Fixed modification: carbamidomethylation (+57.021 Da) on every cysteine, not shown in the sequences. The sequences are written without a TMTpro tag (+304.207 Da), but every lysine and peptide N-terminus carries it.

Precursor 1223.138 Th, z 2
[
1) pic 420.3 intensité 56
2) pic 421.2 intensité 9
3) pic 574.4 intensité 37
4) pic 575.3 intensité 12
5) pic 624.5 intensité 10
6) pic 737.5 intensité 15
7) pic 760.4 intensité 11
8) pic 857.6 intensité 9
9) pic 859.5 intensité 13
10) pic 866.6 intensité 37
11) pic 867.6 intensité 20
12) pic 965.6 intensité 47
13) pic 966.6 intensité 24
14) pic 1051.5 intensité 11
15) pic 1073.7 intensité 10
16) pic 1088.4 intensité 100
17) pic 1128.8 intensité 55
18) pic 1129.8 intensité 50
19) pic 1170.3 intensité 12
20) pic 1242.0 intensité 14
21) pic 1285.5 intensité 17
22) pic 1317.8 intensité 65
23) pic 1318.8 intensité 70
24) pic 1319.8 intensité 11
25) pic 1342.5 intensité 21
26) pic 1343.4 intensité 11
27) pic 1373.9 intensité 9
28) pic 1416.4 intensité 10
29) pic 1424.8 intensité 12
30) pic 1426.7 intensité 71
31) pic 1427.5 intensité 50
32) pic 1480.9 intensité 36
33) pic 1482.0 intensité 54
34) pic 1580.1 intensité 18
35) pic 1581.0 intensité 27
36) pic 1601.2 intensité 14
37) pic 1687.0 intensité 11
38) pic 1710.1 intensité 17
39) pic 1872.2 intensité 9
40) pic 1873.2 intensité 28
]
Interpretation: N[Deamidated]GFLEVYPFTLVADVNADR
Conf.: 98%
Mods: deamidation on N1
Formula: C106[13C]7H170N24[15N]2O34
Matched intensity: 48%
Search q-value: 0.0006
Source protein: Gamma-interferon-inducible protein 16 (IFI16, Q16666)
Species: Homo sapiens
Neutral mass: 2444.261 Da
Residues whose order the peaks leave open: G2-F3, P8-F9, T10-L11, A13-D14, V15-R19
Explained peaks: y5 at 574.4; y7 at 760.4; y8 at 859.5; y10 at 1073.7; y12 at 1317.8; y13 at 1480.9; y14 at 1580.1; b1 at 420.3; b3 at 624.5; b4 at 737.5; b5 at 866.6; b6 at 965.6; b7 at 1128.8; b14 at 1872.2; b1+i at 421.2; y5+i at 575.3; b5+i at 867.6; b6+i at 966.6; b7+i at 1129.8

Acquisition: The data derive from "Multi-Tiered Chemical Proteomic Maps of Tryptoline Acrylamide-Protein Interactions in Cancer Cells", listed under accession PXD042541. Biological source: Homo sapiens. The sample: strain: Ramos; material: cells. Digestion enzyme: trypsin. Peptide fragmentation: CID. Low-resolution MS/MS; allow 0.5 m/z on fragment masses.